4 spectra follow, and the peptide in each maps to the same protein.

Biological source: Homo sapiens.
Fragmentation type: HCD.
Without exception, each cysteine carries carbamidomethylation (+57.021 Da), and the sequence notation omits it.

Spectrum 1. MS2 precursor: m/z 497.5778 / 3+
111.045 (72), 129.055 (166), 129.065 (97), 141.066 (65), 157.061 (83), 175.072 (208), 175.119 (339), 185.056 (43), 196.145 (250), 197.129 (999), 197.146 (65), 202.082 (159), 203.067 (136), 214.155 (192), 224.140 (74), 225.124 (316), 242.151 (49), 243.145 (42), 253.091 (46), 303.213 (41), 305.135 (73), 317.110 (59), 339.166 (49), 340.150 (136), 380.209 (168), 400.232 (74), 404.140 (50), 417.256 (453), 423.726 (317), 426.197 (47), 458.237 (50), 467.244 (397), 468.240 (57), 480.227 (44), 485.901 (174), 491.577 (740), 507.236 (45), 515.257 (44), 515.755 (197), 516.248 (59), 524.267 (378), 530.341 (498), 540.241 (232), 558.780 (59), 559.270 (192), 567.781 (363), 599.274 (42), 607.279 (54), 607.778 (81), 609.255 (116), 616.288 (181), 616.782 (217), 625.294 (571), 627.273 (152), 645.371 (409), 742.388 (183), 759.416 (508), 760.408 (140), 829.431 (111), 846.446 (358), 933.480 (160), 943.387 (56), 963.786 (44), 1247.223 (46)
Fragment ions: 175.12: y1 +R | 303.21: y2 +K | 417.26: y3 +N | 530.34: y4 +I | 645.37: y5 +D | 759.42: y6 +N | 380.21: y6²⁺ | 846.45: y7 +S | 423.73: y7²⁺ | 933.48: y8 +S | 467.24: y8²⁺ | 524.27: y9²⁺ +N | 567.78: y10²⁺ +S | 625.29: y11²⁺ +D | 242.15: b2 +QL | 400.23: y3-NH3 | 742.39: y6-NH3 | 829.43: y7-NH3 | 458.24: y8-H2O²⁺ | 515.26: y9-H2O²⁺ | 515.76: y9-NH3²⁺ | 558.78: y10-H2O²⁺ | 559.27: y10-NH3²⁺ | 616.29: y11-H2O²⁺ | 616.78: y11-NH3²⁺ | 224.14: b2-H2O | 225.12: b2-NH3 | 339.17: b3-H2O | 340.15: b3-NH3 | 426.20: b4-H2O | 540.24: b5-H2O | 627.27: b6-H2O | 943.39: b9-H2O | 214.16: a2 | 491.58: prec-H2O³⁺ | 157.06: int(SS-H2O) | 175.07: int(SS) | 185.06: int(DS-H2O) | 202.08: int(SN) | 203.07: int(DS) | 243.15: int(NK) | 317.11: int(DSN) | 404.14: int(DSNS)
Candidate sequences:
  QLDSNSSNDINKR, 99%

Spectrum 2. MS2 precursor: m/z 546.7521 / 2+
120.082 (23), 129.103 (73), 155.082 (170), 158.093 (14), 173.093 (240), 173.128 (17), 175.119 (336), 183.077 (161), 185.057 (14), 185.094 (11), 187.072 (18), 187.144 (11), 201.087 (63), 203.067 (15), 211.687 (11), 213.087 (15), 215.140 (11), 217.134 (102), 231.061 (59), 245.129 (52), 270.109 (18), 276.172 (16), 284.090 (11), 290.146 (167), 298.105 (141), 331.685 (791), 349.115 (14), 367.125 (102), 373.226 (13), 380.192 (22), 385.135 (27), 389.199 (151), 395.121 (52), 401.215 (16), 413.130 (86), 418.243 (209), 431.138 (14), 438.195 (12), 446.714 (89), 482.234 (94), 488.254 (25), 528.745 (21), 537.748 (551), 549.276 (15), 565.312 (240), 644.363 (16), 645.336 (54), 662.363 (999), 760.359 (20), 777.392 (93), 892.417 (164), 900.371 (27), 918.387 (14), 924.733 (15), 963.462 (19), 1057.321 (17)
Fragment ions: 175.12: y1 +R | 290.15: y2 +D | 418.24: y3 +K | 565.31: y4 +F | 662.36: y5 +P | 331.69: y5²⁺ | 777.39: y6 +D | 389.20: y6²⁺ | 892.42: y7 +D | 446.71: y7²⁺ | 963.46: y8 +A | 482.23: y8²⁺ | 201.09: b2 +EA | 431.14: b4 +DD | 918.39: b8 | 158.09: y1-NH3 | 401.22: y3-NH3 | 645.34: y5-NH3 | 760.36: y6-NH3 | 380.19: y6-H2O²⁺ | 438.20: y7-NH3²⁺ | 183.08: b2-H2O | 298.11: b3-H2O | 413.13: b4-H2O | 900.37: b8-H2O | 173.09: a2 | 537.75: prec-H2O²⁺ | 185.09: int(DP-CO) | 187.07: int(AD) | 203.07: int(DD-CO) | 213.09: int(DP) | 217.13: int(PF-CO) | 231.06: int(DD) | 245.13: int(PF) | 276.17: int(FK) | 373.23: int(PFK) | 488.25: int(DPFK) | 120.08: Imm-F
Candidate sequences:
  EADDPFKDR, 99%

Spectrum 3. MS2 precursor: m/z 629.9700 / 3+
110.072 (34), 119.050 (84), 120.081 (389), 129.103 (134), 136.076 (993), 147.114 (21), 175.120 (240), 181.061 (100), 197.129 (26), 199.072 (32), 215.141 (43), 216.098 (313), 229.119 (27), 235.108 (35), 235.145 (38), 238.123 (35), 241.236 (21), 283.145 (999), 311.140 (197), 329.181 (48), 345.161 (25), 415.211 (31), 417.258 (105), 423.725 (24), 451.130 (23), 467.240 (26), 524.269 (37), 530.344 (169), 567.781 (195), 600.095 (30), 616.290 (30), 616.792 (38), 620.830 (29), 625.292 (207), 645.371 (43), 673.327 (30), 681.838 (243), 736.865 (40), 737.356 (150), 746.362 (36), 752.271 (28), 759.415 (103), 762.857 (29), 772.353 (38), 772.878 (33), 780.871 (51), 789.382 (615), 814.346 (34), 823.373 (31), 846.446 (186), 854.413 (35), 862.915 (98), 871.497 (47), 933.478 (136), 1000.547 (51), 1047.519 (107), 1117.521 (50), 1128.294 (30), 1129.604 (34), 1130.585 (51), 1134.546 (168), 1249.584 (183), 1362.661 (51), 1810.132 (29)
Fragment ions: 175.12: y1 +R | 417.26: y3 +NK | 530.34: y4 +I | 645.37: y5 +D | 759.42: y6 +N | 846.45: y7 +S | 423.73: y7²⁺ | 933.48: y8 +S | 467.24: y8²⁺ | 1047.52: y9 +N | 524.27: y9²⁺ | 1134.55: y10 +S | 567.78: y10²⁺ | 1249.58: y11 +D | 625.29: y11²⁺ | 1362.66: y12 +L | 681.84: y12²⁺ | 789.38: y14²⁺ +SQ | 862.92: y15²⁺ +F | 311.14: b2 +YF | 415.21: y7-NH3²⁺ | 1117.52: y10-NH3 | 616.29: y11-H2O²⁺ | 673.33: y12-NH3²⁺ | 736.87: y13-H2O²⁺ | 737.36: y13-NH3²⁺ | 780.87: y14-NH3²⁺ | 854.41: y15-NH3²⁺ | 823.37: b7-H2O | 283.15: a2 | 216.10: int(SQ) | 229.12: int(LD) | 235.11: int(FS) | 329.18: int(SQL) | 120.08: Imm-F | 136.08: Imm-Y | 616.79: y11-H2O²⁺+i
Candidate sequences:
  YFSQLDSNSSNDINKR, 99%

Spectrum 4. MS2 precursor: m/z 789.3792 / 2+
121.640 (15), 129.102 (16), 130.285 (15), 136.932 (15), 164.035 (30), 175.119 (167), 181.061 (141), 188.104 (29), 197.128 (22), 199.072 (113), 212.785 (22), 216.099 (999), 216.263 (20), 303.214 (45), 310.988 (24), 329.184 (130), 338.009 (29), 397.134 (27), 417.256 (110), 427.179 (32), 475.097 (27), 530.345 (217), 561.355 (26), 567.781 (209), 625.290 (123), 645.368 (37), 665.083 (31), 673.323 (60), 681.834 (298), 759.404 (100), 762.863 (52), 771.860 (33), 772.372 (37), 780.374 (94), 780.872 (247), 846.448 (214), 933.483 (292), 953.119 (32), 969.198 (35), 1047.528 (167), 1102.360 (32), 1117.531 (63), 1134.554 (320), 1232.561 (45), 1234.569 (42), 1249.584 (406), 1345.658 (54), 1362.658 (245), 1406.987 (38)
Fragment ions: 175.12: y1 +R | 303.21: y2 +K | 417.26: y3 +N | 530.35: y4 +I | 645.37: y5 +D | 759.40: y6 +N | 846.45: y7 +S | 933.48: y8 +S | 1047.53: y9 +N | 1134.55: y10 +S | 567.78: y10²⁺ | 1249.58: y11 +D | 625.29: y11²⁺ | 1362.66: y12 +L | 681.83: y12²⁺ | 216.10: b2 +SQ | 329.18: b3 +L | 1117.53: y10-NH3 | 1232.56: y11-NH3 | 1345.66: y12-NH3 | 673.32: y12-NH3²⁺ | 199.07: b2-NH3 | 427.18: b4-NH3 | 188.10: a2 | 780.37: prec-H2O²⁺ | 780.87: prec-NH3²⁺
Candidate sequences:
  SQLDSNSSNDINKR, 99%

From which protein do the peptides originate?
SPARC-related modular calcium-binding protein 1 (SMOC1, Q9H4F8).

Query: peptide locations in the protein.
EADDPFKDR (302-310), YFSQLDSNSSNDINKR (367-382), SQLDSNSSNDINKR (369-382), QLDSNSSNDINKR (370-382).

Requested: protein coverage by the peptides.
The protein has 434 residues and they cover 25 of them (6%).